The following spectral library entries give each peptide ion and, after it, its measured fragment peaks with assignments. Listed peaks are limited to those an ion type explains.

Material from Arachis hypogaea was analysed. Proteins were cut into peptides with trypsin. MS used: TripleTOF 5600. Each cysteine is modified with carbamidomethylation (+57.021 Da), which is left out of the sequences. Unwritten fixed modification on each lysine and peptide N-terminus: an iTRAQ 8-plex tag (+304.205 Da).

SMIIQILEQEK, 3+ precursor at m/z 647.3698
305.208  34% = cleaved tag, 392.247  39% = b1, 451.318  69% = y1, 495.283  20% = a2, 523.276  47% = b2
562.342  22% = y2-18, 580.352  29% = y2, 608.361  18% = a3, 636.369  100% = b3, 691.384  23% = y3-17
708.420  19% = y3, 749.439  39% = b4, 766.446  84% = y10-17^2, 837.447  28% = y4, 877.503  63% = b5
950.541  21% = y5
Confidence: 99%

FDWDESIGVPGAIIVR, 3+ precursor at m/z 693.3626
175.119  23% = y1, 226.119  38% = PGA internal, 305.212  19% = cleaved tag, 363.237  12% = y7^2, 452.277  47% = b1
500.364  10% = y4, 532.332  12% = y11-18^2, 628.409  23% = y6, 725.457  100% = y7, 881.543  22% = y9
997.464  28% = b5, 1066.485  11% = b6-18, 1084.501  23% = b6, 1254.603  12% = b8
Confidence: 99%

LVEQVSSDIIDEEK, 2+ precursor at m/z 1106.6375
305.209  70% = cleaved tag, 390.300  23% = a1, 418.301  82% = b1, 451.325  97% = y1, 489.361  24% = a2
517.357  100% = b2, 618.402  23% = a3, 646.398  77% = b3, 709.409  61% = y3, 774.456  54% = b4
824.443  57% = y4, 873.527  81% = b5, 937.500  53% = y5, 960.558  42% = b6, 1029.606  31% = b7-18
1050.591  50% = y6, 1162.634  72% = b8, 1165.599  23% = y7, 1339.662  34% = y9, 1438.760  40% = y10
Confidence: 99%